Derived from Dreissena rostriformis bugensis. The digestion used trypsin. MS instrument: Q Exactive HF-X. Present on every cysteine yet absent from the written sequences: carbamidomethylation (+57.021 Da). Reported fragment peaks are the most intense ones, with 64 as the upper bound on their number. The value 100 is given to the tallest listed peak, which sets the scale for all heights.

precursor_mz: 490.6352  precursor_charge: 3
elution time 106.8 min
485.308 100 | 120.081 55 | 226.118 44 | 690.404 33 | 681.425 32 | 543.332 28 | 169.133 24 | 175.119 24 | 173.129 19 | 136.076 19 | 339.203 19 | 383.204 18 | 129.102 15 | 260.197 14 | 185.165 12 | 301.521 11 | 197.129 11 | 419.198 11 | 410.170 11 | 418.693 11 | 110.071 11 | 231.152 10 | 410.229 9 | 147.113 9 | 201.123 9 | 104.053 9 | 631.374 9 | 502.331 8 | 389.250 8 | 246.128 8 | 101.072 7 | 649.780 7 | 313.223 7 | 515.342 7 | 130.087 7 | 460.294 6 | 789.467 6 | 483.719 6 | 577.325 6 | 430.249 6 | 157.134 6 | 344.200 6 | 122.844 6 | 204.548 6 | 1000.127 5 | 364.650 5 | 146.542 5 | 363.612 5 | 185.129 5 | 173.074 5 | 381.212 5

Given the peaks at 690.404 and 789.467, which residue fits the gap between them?
Spacing 99.063 -> valine (V), residue mass 99.068.

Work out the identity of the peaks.
y1 +K	147.113
y2 +L	260.197
y4 +PQ	485.308
y6 +PV	681.425
b3 +KAI	313.223
b5 +MV	543.332
b6 +F	690.404
b7 +V	789.467
y1-H2O	129.102
y1-NH3	130.087
AI-CO internal	157.134
VP-CO internal	169.133
AI internal	185.129
VP internal	197.129
PQ internal	226.118
PQL internal	339.203
IMV internal	344.200
Q immonium	101.072
M immonium	104.053
F immonium	120.081

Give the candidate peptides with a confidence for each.
KAIMVFVPVPQLK [firm, 99%]